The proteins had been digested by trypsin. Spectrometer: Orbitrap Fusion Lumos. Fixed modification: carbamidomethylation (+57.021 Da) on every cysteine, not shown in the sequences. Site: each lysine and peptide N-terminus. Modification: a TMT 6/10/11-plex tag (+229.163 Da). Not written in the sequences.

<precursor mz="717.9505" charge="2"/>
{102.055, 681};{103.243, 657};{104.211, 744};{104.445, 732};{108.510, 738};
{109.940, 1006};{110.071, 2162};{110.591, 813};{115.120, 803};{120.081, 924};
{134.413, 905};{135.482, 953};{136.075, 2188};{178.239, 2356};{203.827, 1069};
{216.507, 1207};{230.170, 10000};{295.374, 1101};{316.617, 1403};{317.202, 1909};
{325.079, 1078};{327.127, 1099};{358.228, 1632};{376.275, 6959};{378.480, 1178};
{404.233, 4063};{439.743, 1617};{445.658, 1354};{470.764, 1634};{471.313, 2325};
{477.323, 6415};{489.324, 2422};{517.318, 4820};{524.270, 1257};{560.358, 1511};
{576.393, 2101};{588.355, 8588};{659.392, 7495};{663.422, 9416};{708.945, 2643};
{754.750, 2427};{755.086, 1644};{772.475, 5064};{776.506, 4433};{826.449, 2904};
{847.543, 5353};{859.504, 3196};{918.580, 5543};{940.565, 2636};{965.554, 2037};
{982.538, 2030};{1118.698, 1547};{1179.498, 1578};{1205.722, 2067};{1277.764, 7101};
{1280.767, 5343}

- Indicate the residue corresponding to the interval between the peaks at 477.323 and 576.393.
  gap=99.070; residue=valine (V); residue mass=99.068

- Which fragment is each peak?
    376.275 y1 +K
  477.323 y2 +T
  576.393 y3 +V
  663.422 y4 +S
  776.506 y5 +I
  847.543 y6 +A
  918.580 y7 +A
  1118.698 y9 +SI
  317.202 b1 +S
  404.233 b2 +S
  517.318 b3 +I
  588.355 b4 +A
  659.392 b5 +A
  772.475 b6 +I
  859.504 b7 +S
  940.565 b8-H2O
  489.324 a3
  560.358 a4
  708.945 parent-H2O++
  230.170 tag ion

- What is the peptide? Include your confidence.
  SSIAAISVTK
Est. probability: 99%

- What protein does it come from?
  AIG1-type G domain-containing protein (A0ABI8AAE0), residues 178 to 187.

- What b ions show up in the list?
  b1, b2, b3, b4, b5, b6 and b7.

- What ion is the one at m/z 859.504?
  The ion at m/z 859.504 is b7, corresponding to the first 7 residues (SSIAAIS), charge 1+.

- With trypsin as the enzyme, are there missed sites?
  There are none.